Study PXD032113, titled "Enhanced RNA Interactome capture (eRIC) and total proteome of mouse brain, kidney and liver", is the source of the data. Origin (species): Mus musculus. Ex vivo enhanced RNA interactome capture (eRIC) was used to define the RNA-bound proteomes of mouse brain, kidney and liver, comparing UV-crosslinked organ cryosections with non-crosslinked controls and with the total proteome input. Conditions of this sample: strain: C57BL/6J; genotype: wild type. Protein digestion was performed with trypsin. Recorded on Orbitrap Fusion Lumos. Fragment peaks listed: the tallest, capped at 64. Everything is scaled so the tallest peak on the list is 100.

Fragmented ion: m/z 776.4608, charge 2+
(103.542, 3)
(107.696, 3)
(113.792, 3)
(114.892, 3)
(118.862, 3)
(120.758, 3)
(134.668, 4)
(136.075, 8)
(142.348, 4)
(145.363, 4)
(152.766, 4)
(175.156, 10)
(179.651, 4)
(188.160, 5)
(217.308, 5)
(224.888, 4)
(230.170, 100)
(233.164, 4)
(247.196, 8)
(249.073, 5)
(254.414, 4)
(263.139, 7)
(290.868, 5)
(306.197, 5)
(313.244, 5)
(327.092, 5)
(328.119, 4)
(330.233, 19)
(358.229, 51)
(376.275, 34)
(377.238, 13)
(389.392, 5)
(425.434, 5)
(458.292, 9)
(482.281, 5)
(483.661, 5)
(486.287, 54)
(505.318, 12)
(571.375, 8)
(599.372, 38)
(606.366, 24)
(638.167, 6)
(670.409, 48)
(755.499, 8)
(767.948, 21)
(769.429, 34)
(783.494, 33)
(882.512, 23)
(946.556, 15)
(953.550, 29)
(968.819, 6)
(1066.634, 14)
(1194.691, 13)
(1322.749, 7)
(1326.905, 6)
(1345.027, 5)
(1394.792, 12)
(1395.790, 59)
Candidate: (+229.16)-QQLALYTEK(+229.16)
P(correct): 0.99
Competing matches: none found
Modified residues: a TMT 6/10/11-plex tag on the N-terminus and a TMT 6/10/11-plex tag on K9 | Theoretical neutral mass: 1550.9074 Da | Backbone bonds with an ion: 8 of 8 | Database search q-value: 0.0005 | Source protein: Alpha-taxilin (Txlna, Q6PAM1) | Organism: Mus musculus | Precursor neutral mass: 1550.907 Da
Assigned peaks:
  230.170 whole tag
  486.287 b2
  358.229 b1
  670.409 b4
  599.372 b3
  376.275 y1
  769.429 y4
  783.494 b5
  953.550 y6
  606.366 y3
  882.512 y5
  767.948 parent-NH3++
  330.233 a1
  946.556 b6
  1066.634 y7
  1194.691 y8
  505.318 y2
  458.292 a2
  755.499 a5
  571.375 a3
  136.075 Imm-Y